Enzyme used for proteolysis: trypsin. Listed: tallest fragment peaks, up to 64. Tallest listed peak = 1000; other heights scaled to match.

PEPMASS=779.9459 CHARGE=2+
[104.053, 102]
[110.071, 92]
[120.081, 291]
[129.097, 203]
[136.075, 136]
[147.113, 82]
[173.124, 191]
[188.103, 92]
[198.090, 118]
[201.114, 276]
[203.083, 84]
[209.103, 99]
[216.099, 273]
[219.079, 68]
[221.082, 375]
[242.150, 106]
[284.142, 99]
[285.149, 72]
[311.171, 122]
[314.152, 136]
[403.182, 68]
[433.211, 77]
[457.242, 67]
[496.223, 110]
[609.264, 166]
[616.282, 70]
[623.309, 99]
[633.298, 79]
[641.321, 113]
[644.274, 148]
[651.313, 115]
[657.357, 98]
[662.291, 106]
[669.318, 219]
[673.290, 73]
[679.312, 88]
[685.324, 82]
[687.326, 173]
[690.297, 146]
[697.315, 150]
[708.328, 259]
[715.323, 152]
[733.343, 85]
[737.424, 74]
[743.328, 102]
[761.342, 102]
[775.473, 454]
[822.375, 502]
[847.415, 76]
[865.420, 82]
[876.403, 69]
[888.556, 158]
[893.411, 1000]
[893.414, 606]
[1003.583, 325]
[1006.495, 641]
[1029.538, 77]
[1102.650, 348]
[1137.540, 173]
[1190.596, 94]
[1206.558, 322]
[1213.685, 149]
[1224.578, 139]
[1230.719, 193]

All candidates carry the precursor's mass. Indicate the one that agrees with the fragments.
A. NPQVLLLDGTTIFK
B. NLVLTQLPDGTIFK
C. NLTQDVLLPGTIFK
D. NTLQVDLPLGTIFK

Selected: D, NTLQVDLPLGTIFK.

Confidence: 0.99
Peak labels:
147.113	y1 +K
775.473	y7
888.556	y8 +L
1003.583	y9 +D
1102.650	y10 +V
1230.719	y11 +Q
216.099	b2 +NT
457.242	b4 +LQ
1213.685	y11-NH3
198.090	b2-H2O
311.171	b3-H2O
188.103	a2
120.081	imm(F)